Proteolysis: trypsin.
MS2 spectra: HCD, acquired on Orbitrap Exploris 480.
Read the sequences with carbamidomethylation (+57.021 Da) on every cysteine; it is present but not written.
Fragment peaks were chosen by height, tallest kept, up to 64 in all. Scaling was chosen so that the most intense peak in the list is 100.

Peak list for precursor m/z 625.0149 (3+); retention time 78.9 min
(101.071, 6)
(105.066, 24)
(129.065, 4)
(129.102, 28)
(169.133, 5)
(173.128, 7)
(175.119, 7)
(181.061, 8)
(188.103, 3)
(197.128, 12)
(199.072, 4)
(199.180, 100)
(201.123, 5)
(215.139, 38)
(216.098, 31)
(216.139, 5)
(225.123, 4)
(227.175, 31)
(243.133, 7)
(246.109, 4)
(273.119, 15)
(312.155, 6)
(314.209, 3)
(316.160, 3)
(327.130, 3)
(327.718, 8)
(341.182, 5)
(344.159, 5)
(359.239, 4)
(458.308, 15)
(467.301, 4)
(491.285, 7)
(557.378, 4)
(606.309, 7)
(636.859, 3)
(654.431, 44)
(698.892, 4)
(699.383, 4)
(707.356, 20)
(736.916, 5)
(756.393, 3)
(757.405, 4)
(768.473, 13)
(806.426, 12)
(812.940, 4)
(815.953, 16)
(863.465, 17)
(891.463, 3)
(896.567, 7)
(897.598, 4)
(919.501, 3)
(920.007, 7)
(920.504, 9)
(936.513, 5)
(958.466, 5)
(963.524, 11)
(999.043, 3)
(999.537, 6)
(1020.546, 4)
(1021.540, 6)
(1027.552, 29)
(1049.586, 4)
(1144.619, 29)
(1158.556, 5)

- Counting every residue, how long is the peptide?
  19 residues.

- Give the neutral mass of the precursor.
  1872.023 Da, calculated as (m/z − 1.00728) × 3.

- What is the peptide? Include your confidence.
  EISASLKPGAIVTDVGSTK [0.99]

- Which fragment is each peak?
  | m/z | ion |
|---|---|
| 491.285 | y(5) |
| 606.309 | y(6) |
| 707.356 | y(7) |
| 806.426 | y(8) |
| 919.501 | y(9) |
| 1144.619 | y(12) |
| 636.859 | y(13)(2+) |
| 736.916 | y(15)(2+) |
| 815.953 | y(17)(2+) |
| 243.133 | b(2) |
| 129.102 | y(1)-H2O |
| 225.123 | b(2)-H2O |
| 312.155 | b(3)-H2O |
| 936.513 | b(10)-H2O |
| 215.139 | a(2) |
| 246.109 | internal SAS |
Probable second peptide in the scan: LISQGASITIDRDNDKNPVVALR, 4+, precursor 624.60. Ions: y(1) 175.119, b(2) 227.175, b(3) 314.209, y(3) 359.239, y(4) 458.308, y(5) 557.378, y(6) 654.431, y(7) 768.473, y(8) 896.567